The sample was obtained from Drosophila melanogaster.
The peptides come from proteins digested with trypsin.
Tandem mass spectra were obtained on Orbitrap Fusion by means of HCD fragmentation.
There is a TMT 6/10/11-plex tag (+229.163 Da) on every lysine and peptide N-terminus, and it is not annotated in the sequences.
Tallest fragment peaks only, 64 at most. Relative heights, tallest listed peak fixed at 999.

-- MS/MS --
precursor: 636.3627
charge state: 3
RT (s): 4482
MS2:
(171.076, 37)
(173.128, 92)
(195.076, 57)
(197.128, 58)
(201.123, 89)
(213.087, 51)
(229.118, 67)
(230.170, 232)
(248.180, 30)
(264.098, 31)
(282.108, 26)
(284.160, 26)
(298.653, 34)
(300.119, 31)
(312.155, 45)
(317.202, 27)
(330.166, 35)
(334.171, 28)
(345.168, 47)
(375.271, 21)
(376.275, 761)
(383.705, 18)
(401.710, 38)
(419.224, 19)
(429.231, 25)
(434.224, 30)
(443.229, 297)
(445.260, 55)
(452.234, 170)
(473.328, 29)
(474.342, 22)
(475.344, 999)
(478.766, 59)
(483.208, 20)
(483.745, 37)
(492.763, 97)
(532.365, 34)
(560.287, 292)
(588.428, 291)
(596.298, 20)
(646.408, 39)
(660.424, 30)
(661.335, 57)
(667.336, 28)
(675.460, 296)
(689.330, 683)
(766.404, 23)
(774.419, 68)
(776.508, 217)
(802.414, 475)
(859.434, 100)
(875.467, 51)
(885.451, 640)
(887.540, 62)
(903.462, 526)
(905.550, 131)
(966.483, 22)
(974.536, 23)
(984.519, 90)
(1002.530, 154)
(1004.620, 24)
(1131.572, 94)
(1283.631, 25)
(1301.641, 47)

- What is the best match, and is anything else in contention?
  SQDELTVETSLVK
Est. probability: 0.99

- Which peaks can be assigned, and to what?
  376.275	y1
475.344	y2
588.428	y3
675.460	y4
776.508	y5
905.550	y6
1004.620	y7
317.202	b1
445.260	b2
560.287	b3
689.330	b4
802.414	b5
903.462	b6
1002.530	b7
1131.572	b8
887.540	y6-H2O
885.451	b6-H2O
984.519	b7-H2O
1301.641	b10-H2O
661.335	a4
774.419	a5
875.467	a6
974.536	a7
173.128	internal-TV-CO
201.123	internal-TV
229.118	internal-VE
312.155	internal-TVE-H2O
330.166	internal-TVE
230.170	tag ion

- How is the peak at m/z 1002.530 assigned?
  The signal at m/z 1002.530 is annotated b7: the first 7 residues (SQDELTV), charge 1+.

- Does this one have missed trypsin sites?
  Missed cleavages: none.

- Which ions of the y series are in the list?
  y1, y2, y3, y4, y5, y6 and y7.

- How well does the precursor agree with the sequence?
  The calculated m/z is 636.3628, so the error is -0.1 ppm.